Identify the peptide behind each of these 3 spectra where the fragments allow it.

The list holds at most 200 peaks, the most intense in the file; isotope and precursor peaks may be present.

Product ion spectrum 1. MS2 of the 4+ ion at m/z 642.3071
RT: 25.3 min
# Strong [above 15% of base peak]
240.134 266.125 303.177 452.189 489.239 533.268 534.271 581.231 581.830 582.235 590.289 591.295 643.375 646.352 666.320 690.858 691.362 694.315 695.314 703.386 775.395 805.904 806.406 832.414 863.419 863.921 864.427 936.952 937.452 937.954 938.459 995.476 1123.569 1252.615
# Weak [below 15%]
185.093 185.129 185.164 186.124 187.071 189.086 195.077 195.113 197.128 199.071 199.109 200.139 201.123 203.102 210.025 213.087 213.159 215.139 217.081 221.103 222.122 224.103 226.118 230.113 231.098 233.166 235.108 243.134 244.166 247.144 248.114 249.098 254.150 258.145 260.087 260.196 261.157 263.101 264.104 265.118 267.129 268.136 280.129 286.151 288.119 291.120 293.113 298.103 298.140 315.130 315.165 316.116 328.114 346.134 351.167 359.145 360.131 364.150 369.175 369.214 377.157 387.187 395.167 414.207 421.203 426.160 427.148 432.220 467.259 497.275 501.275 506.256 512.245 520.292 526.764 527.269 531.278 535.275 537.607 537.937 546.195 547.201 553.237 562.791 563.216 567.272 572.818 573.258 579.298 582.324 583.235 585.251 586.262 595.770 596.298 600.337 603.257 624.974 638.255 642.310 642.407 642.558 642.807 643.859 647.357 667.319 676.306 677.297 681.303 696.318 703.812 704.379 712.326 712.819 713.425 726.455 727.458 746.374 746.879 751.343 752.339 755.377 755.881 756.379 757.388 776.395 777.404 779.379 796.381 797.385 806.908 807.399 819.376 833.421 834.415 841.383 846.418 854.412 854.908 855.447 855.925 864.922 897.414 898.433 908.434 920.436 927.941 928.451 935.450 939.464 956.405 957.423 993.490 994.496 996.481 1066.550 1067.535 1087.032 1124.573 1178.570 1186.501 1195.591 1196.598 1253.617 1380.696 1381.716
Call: HQEGEIFDTEKEKYE(cam)ITEQR 0.50; else HQEGEIFDTEK(cam)EKYEITEQR 0.15; else something else 0.35
Precursor neutral mass: 2565.199 Da
Fragment assignments (best match): 303.177 -> y2; 432.220 -> y3; 533.268 -> y4; 646.352 -> y5; 832.414 -> y6; 995.476 -> y7; 1123.569 -> y8; 1252.615 -> y9; 690.858 -> y10++; 755.377 -> y11++; 805.904 -> y12++; 537.607 -> y12+++; 863.419 -> y13++; 936.952 -> y14++; 624.974 -> y14+++; 993.490 -> y15++; 266.125 -> b2; 395.167 -> b3; 452.189 -> b4; 581.231 -> b5; 291.120 -> b5++; 694.315 -> b6; 841.383 -> b7; 956.405 -> b8; 1186.501 -> b10; 286.151 -> y2-NH3; 414.207 -> y3-H2O; 315.165 -> y5-NH3++; 489.239 -> y7-H2O++; 746.374 -> y11-H2O++; 797.385 -> y12-NH3++; 854.412 -> y13-H2O++; 854.908 -> y13-NH3++; 927.941 -> y14-H2O++; 248.114 -> b2-H2O; 249.098 -> b2-NH3; 377.157 -> b3-H2O; 563.216 -> b5-H2O; 676.306 -> b6-H2O; 553.237 -> a5; 666.320 -> a6; 642.310 -> precursor++++; 187.071 -> int EG; 189.086 -> int DT-CO; 197.128 -> int IT-H2O; 199.071 -> int DT-H2O; 203.102 -> int TE-CO; 213.087 -> int TE-H2O; 215.139 -> int IT; 217.081 -> int DT; 231.098 -> int TE; 233.166 -> int IF-CO; 235.108 -> int FD-CO; 240.134 -> int EK-H2O; 243.134 -> int EI; 258.145 -> int EK; 261.157 -> int IF; 263.101 -> int FD; 298.103 -> int EGE-H2O; 315.130 -> int QEG; 316.116 -> int EGE; 364.150 -> int FDT; 369.175 -> int EKE-H2O; 387.187 -> int EKE; 264.104 -> int FD iso1; 267.129 -> b2 iso1; 534.271 -> y4 iso1; 535.275 -> y4 iso2; 537.937 -> y12+++ iso1; 582.235 -> b5 iso1; 583.235 -> b5 iso2; 642.558 -> precursor++++ iso1; 642.807 -> precursor++++ iso2; 647.357 -> y5 iso1; 667.319 -> a6 iso1; 691.362 -> y10++ iso1; 695.314 -> b6 iso1; 696.318 -> b6 iso2; 755.881 -> y11++ iso1; 756.379 -> y11++ iso2; 806.406 -> y12++ iso1; 806.908 -> y12++ iso2; 833.421 -> y6 iso1; 863.921 -> y13++ iso1; 864.427 -> y13++ iso2; 864.922 -> y13++ iso3; 928.451 -> y14-H2O++ iso1; 937.452 -> y14++ iso1; 937.954 -> y14++ iso2; 938.459 -> y14++ iso3; 996.481 -> y7 iso1; 1124.573 -> y8 iso1; 1253.617 -> y9 iso1

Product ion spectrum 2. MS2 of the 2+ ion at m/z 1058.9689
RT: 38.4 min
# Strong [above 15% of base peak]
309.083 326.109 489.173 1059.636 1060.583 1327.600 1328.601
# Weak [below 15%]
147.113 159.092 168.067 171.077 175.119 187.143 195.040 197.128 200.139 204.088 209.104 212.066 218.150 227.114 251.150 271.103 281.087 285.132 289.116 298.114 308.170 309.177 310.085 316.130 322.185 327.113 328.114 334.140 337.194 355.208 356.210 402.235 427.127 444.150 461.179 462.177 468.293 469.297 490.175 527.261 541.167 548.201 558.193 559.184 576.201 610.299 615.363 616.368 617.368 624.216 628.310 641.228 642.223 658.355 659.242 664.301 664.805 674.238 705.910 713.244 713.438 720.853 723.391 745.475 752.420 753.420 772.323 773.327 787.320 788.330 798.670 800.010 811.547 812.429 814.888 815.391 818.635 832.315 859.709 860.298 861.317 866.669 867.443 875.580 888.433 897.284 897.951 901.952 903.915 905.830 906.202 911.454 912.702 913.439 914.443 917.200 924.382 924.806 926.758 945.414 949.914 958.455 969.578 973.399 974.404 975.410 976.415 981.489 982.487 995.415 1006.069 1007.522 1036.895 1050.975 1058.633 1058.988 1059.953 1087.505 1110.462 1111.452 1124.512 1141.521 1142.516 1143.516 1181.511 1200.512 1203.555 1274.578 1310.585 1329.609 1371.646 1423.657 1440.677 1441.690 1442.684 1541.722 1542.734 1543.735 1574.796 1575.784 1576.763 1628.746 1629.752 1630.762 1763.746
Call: N(-nh3)NNYSTIWC(cam)NDHFIHAK 0.35; else NN(-nh3)NYSTIWC(cam)NDHFIHAK 0.35; else something else 0.30
Precursor neutral mass: 2115.923 Da
Fragment assignments (best match): 147.113 -> y1; 218.150 -> y2; 355.208 -> y3; 468.293 -> y4; 615.363 -> y5; 752.420 -> y6; 867.443 -> y7; 981.489 -> y8; 1141.521 -> y9; 1327.600 -> y10; 664.301 -> y10++; 1440.677 -> y11; 1541.722 -> y12; 814.888 -> y13++; 212.066 -> b2; 326.109 -> b3; 489.173 -> b4; 576.201 -> b5; 976.415 -> b8; 200.139 -> y2-H2O; 1310.585 -> y10-NH3; 1423.657 -> y11-NH3; 195.040 -> b2-NH3; 309.083 -> b3-NH3; 558.193 -> b5-H2O; 559.184 -> b5-NH3; 659.242 -> b6-H2O; 772.323 -> b7-H2O; 298.114 -> a3; 461.179 -> a4; 209.104 -> int HA; 251.150 -> int IH; 285.132 -> int HF; 322.185 -> int IHA; 159.092 -> imm. W; 310.085 -> b3-NH3 iso1; 327.113 -> b3 iso1; 328.114 -> b3 iso2; 356.210 -> y3 iso1; 469.297 -> y4 iso1; 490.175 -> b4 iso1; 616.368 -> y5 iso1; 617.368 -> y5 iso2; 753.420 -> y6 iso1; 773.327 -> b7-H2O iso1; 815.391 -> y13++ iso1; 982.487 -> y8 iso1; 1142.516 -> y9 iso1; 1143.516 -> y9 iso2; 1328.601 -> y10 iso1; 1329.609 -> y10 iso2; 1441.690 -> y11 iso1; 1442.684 -> y11 iso2; 1542.734 -> y12 iso1; 1543.735 -> y12 iso2

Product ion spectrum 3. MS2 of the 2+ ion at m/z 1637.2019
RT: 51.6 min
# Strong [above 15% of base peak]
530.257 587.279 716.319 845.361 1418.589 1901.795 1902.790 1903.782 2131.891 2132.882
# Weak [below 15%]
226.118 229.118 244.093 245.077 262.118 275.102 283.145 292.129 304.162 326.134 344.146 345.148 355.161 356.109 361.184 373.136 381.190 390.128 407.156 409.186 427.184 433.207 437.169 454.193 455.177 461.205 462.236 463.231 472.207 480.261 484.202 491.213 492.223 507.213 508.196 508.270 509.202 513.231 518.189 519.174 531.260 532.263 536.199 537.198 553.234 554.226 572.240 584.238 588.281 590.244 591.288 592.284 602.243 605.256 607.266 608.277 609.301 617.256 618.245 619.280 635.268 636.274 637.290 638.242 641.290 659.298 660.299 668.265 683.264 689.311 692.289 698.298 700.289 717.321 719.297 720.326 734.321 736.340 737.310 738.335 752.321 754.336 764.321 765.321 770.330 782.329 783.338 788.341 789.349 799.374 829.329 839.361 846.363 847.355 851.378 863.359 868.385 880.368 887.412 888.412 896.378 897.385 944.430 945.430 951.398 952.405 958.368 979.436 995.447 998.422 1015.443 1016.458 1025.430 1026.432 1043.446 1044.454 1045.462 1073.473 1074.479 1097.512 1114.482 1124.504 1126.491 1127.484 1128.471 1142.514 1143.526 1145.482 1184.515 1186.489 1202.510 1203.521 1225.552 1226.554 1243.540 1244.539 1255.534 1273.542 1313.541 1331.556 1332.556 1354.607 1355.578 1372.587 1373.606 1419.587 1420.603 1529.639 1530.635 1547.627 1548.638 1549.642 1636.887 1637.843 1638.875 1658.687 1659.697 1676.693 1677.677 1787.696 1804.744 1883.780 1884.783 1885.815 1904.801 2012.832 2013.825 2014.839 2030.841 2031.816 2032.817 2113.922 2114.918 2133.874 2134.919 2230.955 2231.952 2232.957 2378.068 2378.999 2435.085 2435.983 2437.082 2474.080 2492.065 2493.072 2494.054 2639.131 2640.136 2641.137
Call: YQDEVFGGFVTEPQEESEEE(cam)VEEPEER 0.60; else YQDEVFGGFVTEPQEESEEEVE(cam)EPEER 0.10; else something else 0.30
Precursor neutral mass: 3272.389 Da
Fragment assignments (best match): 304.162 -> y2; 433.207 -> y3; 530.257 -> y4; 659.298 -> y5; 788.341 -> y6; 887.412 -> y7; 1073.473 -> y8; 1202.510 -> y9; 1331.556 -> y10; 1418.589 -> y11; 1547.627 -> y12; 1676.693 -> y13; 1804.744 -> y14; 1901.795 -> y15; 951.398 -> y15++; 2030.841 -> y16; 2131.891 -> y17; 2230.955 -> y18; 2492.065 -> y21; 2639.131 -> y22; 292.129 -> b2; 407.156 -> b3; 536.199 -> b4; 635.268 -> b5; 782.329 -> b6; 839.361 -> b7; 896.378 -> b8; 1043.446 -> b9; 1142.514 -> b10; 1372.587 -> b12; 513.231 -> y4-NH3; 641.290 -> y5-H2O; 770.330 -> y6-H2O; 1184.515 -> y9-H2O; 1313.541 -> y10-H2O; 1529.639 -> y12-H2O; 1658.687 -> y13-H2O; 1787.696 -> y14-NH3; 1883.780 -> y15-H2O; 2012.832 -> y16-H2O; 2474.080 -> y21-H2O; 275.102 -> b2-NH3; 390.128 -> b3-NH3; 518.189 -> b4-H2O; 519.174 -> b4-NH3; 617.256 -> b5-H2O; 618.245 -> b5-NH3; 764.321 -> b6-H2O; 1025.430 -> b9-H2O; 1124.504 -> b10-H2O; 1225.552 -> b11-H2O; 1226.554 -> b11-NH3; 1354.607 -> b12-H2O; 1355.578 -> b12-NH3; 754.336 -> a6; 868.385 -> a8; 226.118 -> int PQ; 229.118 -> int EV; 244.093 -> int QD; 245.077 -> int DE; 262.118 -> int FGG; 326.134 -> int DEV-H2O; 344.146 -> int DEV; 355.161 -> int EPQ; 361.184 -> int VFGG; 373.136 -> int QDE; 409.186 -> int FGGF; 472.207 -> int QDEV; 484.202 -> int EPQE; 491.213 -> int DEVF; 345.148 -> int DEV iso1; 531.260 -> y4 iso1; 532.263 -> y4 iso2; 537.198 -> b4 iso1; 636.274 -> b5 iso1; 660.299 -> y5 iso1; 765.321 -> b6-H2O iso1; 783.338 -> b6 iso1; 789.349 -> y6 iso1; 888.412 -> y7 iso1; 897.385 -> b8 iso1; 1026.432 -> b9-H2O iso1; 1044.454 -> b9 iso1; 1045.462 -> b9 iso2; 1074.479 -> y8 iso1; 1143.526 -> b10 iso1; 1203.521 -> y9 iso1; 1332.556 -> y10 iso1; 1419.587 -> y11 iso1; 1420.603 -> y11 iso2; 1530.635 -> y12-H2O iso1; 1548.638 -> y12 iso1; 1549.642 -> y12 iso2; 1659.697 -> y13-H2O iso1; 1884.783 -> y15-H2O iso1; 1902.790 -> y15 iso1; 1903.782 -> y15 iso2; 1904.801 -> y15 iso3; 2013.825 -> y16-H2O iso1; 2014.839 -> y16-H2O iso2; 2132.882 -> y17 iso1; 2133.874 -> y17 iso2; 2231.952 -> y18 iso1; 2232.957 -> y18 iso2; 2493.072 -> y21 iso1; 2640.136 -> y22 iso1; 2641.137 -> y22 iso2

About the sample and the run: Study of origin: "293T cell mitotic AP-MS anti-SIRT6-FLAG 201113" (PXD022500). The biological material was derived from Homo sapiens. Conditions of this sample: strain: HEK293T; material: cells; treatment: paclitaxel (mitotic arrest); time: mitosis; medium: DMEM with 10% fetal bovine serum; extract: anti-FLAG immunoprecipitation, in-gel digest. The digest was prepared with trypsin. For these measurements the instrument was Q Exactive HF and fragmentation was done by HCD.